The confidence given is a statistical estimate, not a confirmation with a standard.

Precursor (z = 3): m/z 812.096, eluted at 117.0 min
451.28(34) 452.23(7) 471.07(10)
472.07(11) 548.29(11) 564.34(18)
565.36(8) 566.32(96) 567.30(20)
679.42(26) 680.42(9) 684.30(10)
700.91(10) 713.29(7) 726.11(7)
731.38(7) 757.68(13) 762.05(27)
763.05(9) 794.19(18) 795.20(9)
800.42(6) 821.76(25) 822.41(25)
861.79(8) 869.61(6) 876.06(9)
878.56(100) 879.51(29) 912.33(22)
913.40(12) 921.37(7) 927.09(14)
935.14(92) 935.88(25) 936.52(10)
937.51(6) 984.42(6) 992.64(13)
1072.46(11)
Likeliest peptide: IEAELQDIC[+57.0215]NDVLELLDK[+304.2071]
Chance of being right: 90%
Mods: carbamidomethylation on C9 and a TMTpro tag on K18
Formula: C99[13C]7H177N23[15N]2O37S
Monoisotopic mass: 2433.2633 Da
Organism: Homo sapiens
Precursor neutral mass: 2433.266 Da
Order not shown by the fragments: I1-Q6, D7-I8, N10-V12
Ions assigned:
451.28(34)[y1] 452.23(7)[y1 M+1] 471.07(10)[?]
472.07(11)[?] 548.29(11)[y2-H2O] 564.34(18)[?]
565.36(8)[?] 566.32(96)[y2] 567.30(20)[y2 M+1]
679.42(26)[y3] 680.42(9)[y3 M+1] 684.30(10)[b6]
700.91(10)[b12^2+] 713.29(7)[?] 726.11(7)[?]
731.38(7)[?] 757.68(13)[b13^2+] 762.05(27)[y10^2+]
763.05(9)[?] 794.19(18)[?] 795.20(9)[?]
800.42(6)[?] 821.76(25)[b14^2+] 822.41(25)[?]
861.79(8)[?] 869.61(6)[b15-H2O^2+] 876.06(9)[y12^2+]
878.56(100)[b15^2+] 879.51(29)[?] 912.33(22)[b8]
913.40(12)[b8 M+1] 921.37(7)[?] 927.09(14)[?]
935.14(92)[b16^2+] 935.88(25)[?] 936.52(10)[?]
937.51(6)[?] 984.42(6)[?] 992.64(13)[b17^2+]
1072.46(11)[b9]

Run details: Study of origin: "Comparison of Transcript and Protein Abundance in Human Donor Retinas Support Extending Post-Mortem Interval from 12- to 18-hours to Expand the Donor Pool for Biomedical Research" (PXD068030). Organism(s): Homo sapiens. Recorded for this sample: material: retina (macular punch inferior to fovea); mixed in multiplex: post-mortem interval 12 h and 18 h, 7 donors; fraction: high pH fraction 24% acetonitrile. The peptides result from digestion with trypsin. Acquired on Orbitrap Eclipse with CID. Expect fragment mass errors of up to 0.5 m/z.